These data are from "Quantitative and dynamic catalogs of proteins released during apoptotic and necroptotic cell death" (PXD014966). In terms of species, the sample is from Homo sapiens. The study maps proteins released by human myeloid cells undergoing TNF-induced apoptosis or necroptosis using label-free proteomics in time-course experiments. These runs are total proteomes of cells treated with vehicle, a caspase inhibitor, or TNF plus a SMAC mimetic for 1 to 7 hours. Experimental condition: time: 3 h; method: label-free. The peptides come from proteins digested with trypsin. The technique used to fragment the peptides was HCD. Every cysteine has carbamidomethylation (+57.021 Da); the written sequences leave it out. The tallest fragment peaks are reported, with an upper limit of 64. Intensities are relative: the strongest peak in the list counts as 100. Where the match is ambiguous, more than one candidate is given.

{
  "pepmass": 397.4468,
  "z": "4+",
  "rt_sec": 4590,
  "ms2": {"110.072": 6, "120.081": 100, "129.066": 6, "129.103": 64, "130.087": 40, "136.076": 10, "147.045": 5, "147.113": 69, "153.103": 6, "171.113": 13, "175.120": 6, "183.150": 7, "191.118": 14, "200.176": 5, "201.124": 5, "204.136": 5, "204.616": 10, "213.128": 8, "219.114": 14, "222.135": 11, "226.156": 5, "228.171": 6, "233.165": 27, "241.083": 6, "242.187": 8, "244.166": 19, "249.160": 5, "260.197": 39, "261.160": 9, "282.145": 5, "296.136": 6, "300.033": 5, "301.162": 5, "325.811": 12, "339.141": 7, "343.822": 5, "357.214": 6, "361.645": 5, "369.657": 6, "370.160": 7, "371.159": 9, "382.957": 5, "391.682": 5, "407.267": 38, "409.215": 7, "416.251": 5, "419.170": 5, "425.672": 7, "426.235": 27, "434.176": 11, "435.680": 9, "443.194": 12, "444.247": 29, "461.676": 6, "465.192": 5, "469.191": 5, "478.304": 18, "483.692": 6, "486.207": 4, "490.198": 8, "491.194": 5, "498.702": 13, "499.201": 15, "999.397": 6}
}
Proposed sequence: KVESLQEEIAFLK plus an iron(III) ion in place of three protons (+52.911 Da), site not determined (90%)
Protein's organism: Homo sapiens
Peaks accounted for:
mz,ion
120.081,imm F
129.103,y1-H2O
130.087,y1-NH3
147.113,y1
191.118,AF-CO internal
200.176,a2
201.124,SL internal
204.136,y3²⁺
219.114,AF internal
228.171,b2
233.165,FL-CO internal
242.187,y2-H2O
260.197,y2
261.160,FL internal
357.214,b3
407.267,y3
416.251,a4
426.235,b4-H2O
434.176,b7²⁺
444.247,b4
478.304,y4
498.702,b8²⁺
499.201,b8²⁺ isotope